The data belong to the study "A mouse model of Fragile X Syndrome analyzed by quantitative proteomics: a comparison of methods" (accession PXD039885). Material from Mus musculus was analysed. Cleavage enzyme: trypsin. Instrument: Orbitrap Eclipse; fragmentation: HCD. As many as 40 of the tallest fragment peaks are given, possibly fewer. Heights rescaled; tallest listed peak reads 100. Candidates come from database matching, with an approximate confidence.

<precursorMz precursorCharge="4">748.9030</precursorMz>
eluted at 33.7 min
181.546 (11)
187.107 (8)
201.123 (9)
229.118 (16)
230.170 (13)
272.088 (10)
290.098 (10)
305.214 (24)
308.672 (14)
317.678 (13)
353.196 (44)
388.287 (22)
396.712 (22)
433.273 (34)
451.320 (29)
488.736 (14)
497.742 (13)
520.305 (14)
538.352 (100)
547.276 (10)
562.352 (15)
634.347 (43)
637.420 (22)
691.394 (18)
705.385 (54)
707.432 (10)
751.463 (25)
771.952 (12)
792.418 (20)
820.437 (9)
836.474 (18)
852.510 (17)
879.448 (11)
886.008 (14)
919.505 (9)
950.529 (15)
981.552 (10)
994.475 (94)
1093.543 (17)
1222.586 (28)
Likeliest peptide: [TMTpro]-QSNASSDVEVEEK[TMTpro]ETNVSK[TMTpro]
P(correct): 0.99
Other contenders: none
Matched intensity: 79%
Cleavages seen: 18 of 18
Species: Mus musculus
Order not fixed by the main ion series: none
Matched peaks: 451.320 [y1]; 538.352 [y2]; 637.420 [y3]; 751.463 [y4]; 852.510 [y5]; 981.552 [y6]; 707.432 [y7 2+]; 771.952 [y8 2+]; 836.474 [y9 2+]; 886.008 [y10 2+]; 950.529 [y11 2+]; 433.273 [b1]; 520.305 [b2]; 634.347 [b3]; 705.385 [b4]; 792.418 [b5]; 879.448 [b6]; 994.475 [b7]; 1093.543 [b8]; 1222.586 [b9]; 187.107 [int. VS]; 201.123 [int. VE-CO]; 229.118 [int. VE]; 272.088 [int. SSD-H2O]; 290.098 [int. SSD]; 562.352 [int. EK[TMTpro]]; 691.394 [int. EEK[TMTpro]]; 820.437 [int. EEK[TMTpro]E]; 305.214 [cleaved tag]